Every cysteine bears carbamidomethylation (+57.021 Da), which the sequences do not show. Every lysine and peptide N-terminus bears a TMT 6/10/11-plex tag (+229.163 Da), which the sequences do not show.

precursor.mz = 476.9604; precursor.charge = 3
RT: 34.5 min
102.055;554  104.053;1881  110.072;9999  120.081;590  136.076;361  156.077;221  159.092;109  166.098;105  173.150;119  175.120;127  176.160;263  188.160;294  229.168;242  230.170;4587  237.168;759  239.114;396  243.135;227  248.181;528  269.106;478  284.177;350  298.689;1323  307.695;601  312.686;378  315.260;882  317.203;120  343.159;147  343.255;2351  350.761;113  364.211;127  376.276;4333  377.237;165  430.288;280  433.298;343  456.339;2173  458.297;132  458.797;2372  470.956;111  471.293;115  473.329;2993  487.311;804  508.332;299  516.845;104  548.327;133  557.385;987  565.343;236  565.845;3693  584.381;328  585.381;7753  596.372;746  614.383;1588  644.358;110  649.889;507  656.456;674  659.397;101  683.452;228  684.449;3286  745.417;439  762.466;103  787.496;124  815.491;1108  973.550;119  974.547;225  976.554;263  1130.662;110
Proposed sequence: ILEVMHTK 0.99
Mods: only the fixed ones | Error: +1.2 ppm | Bond coverage: 6 of 7 | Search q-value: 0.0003 | From protein: Dedicator of cytokinesis protein 11 (DOCK11, Q5JSL3) | Residues: 1749-1756 | Neutral mass: 1427.859 Da
Peak labels:
376.276 → y1
614.383 → y3
307.695 → y3++
745.417 → y4
343.255 → b1
456.339 → b2
585.381 → b3
684.449 → b4
815.491 → b5
596.372 → y3-H2O
298.689 → y3-H2O++
364.211 → y4-H2O++
315.260 → a1
557.385 → a3
656.456 → a4
787.496 → a5
470.956 → precursor-H2O+++
239.114 → internal-HT
243.135 → internal-LE
269.106 → internal-MH
102.055 → E immonium
104.053 → M immonium
110.072 → H immonium
230.170 → tag ion
471.293 → precursor-H2O+++ 13C

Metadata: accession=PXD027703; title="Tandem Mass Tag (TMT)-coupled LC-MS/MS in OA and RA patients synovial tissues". Sample from Homo sapiens. Recorded for this sample: run type: fraction series; material: synovial tissue; mixed groups: rheumatoid arthritis pools and osteoarthritis pools; extract: high pH reversed-phase peptide fraction. enzyme=trypsin. Acquisition details: instrument Q Exactive, fragmentation HCD.